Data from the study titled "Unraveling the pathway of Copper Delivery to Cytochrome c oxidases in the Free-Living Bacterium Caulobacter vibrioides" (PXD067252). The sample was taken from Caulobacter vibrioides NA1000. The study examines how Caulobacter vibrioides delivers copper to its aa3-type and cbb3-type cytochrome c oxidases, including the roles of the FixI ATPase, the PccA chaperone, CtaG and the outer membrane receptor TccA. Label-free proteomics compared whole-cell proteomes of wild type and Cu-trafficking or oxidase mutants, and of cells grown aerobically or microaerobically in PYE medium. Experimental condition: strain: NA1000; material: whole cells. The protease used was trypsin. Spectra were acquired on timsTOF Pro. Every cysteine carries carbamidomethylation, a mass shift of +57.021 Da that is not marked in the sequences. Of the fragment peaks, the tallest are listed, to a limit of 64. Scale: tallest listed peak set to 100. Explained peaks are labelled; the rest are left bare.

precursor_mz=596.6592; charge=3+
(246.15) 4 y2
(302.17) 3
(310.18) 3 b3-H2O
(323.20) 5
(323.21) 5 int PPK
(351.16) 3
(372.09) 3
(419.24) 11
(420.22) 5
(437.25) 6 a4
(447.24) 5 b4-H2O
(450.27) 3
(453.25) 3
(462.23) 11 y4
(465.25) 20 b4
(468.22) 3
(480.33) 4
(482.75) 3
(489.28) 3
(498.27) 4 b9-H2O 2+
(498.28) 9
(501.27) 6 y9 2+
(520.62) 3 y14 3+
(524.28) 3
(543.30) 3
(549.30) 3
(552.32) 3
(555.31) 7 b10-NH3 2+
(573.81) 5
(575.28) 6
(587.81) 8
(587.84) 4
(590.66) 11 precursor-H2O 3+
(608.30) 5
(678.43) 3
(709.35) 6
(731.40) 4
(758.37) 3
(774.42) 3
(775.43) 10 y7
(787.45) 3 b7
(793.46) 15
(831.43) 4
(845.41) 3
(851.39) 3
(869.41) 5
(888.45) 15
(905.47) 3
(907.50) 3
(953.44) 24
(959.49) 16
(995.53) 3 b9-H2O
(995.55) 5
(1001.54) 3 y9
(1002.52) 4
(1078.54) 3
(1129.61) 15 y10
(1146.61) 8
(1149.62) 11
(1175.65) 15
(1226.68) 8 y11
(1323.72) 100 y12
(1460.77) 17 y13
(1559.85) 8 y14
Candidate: EVVHPPKPELSLSEAR
Match probability: 99%
PTMs: none | Chemical formula: C79H130N22O25 | Monoisotopic mass: 1786.9577 Da | Error: -1.1 ppm | Matched intensity: 50% | Bonds covered: 9 of 15 | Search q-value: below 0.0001 | Source protein: DnaJ domain protein (CCNA_02245, A0A0H3C9X5) | Measured neutral mass: 1786.956 Da | Order not shown by the fragments: E1-V2, P8-E9, L10-L12, S13-E14, A15-R16
Further peaks fit a co-eluting peptide: AYAGGWIEAQK/2 at m/z 597.30, with 774.42 y6, 831.43 y7, 888.45 y8, 959.49 y9